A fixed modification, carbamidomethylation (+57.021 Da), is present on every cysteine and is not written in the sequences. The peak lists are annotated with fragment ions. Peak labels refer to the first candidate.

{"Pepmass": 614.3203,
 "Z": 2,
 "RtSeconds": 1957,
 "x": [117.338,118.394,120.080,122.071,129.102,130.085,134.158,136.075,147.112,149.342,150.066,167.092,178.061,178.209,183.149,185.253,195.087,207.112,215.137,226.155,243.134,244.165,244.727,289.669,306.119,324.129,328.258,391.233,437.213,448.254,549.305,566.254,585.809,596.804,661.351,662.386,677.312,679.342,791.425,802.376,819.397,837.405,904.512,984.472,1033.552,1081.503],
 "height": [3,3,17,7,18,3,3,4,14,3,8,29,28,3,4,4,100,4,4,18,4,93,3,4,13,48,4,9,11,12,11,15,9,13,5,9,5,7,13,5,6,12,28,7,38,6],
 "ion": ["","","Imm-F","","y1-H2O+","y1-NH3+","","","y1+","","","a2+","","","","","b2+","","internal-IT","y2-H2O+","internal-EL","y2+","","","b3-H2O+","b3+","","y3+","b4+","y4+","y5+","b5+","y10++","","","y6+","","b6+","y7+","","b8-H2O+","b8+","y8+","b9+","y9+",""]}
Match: GHELEITGFPK
Posterior probability: 99%
Modifications: none | Molecular formula: C56H86N14O17 | Calculated monoisotopic mass: 1226.6295 Da | Precursor error: -2.8 ppm | Cleavages seen: 10 of 10 | Neutral mass: 1226.626 Da | Order not fixed by the main ion series: none

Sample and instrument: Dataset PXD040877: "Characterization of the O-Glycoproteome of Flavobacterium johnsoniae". Sample origin: Flavobacterium johnsoniae UW101. Experimental condition: strain: UW101; extract: SDS-PAGE gel bands, trypsin digest. The peptides come from proteins digested with trypsin. Spectra were acquired on Orbitrap Fusion Lumos.